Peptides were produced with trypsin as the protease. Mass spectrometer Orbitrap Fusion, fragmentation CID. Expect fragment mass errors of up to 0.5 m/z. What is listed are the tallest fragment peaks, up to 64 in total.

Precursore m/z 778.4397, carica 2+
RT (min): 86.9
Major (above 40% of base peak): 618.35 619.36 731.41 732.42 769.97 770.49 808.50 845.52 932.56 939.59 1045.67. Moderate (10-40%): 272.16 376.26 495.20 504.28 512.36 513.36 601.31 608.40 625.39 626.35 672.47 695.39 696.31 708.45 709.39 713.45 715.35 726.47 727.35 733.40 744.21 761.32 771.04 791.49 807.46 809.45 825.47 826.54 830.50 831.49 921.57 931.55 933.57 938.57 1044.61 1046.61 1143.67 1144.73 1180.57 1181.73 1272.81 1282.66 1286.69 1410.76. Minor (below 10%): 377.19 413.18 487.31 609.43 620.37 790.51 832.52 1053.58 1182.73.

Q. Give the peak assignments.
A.
y3: 376.26
y4: 504.28
y5: 618.35
y6: 731.41
y7: 830.50
y8: 931.55
y9: 1044.61
y10: 1143.67
b4: 413.18
b5: 512.36
b6: 625.39
b7: 726.47
b8: 825.47
b9: 938.57
b11: 1180.57
y4-NH3: 487.31
y5-NH3: 601.31
y6-H2O: 713.45
b5-NH3: 495.20
b6-NH3: 608.40
b7-H2O: 708.45
b7-NH3: 709.39
b8-H2O: 807.46
b8-NH3: 808.50
b9-NH3: 921.57
y3 isotope: 377.19
b8-NH3 isotope: 809.45

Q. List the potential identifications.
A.
1) NVAQVLTVINQTQK: confident

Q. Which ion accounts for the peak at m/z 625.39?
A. m/z 625.39 is identified as b6, representing the first 6 residues (NVAQVL), charge 1+.

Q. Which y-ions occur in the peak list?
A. y3, y4, y5, y6, y7, y8, y9 and y10.

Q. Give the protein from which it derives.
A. 60S ribosomal protein L35 (AB1Y20_022697, A0AB34JJK4), residues 52 to 65.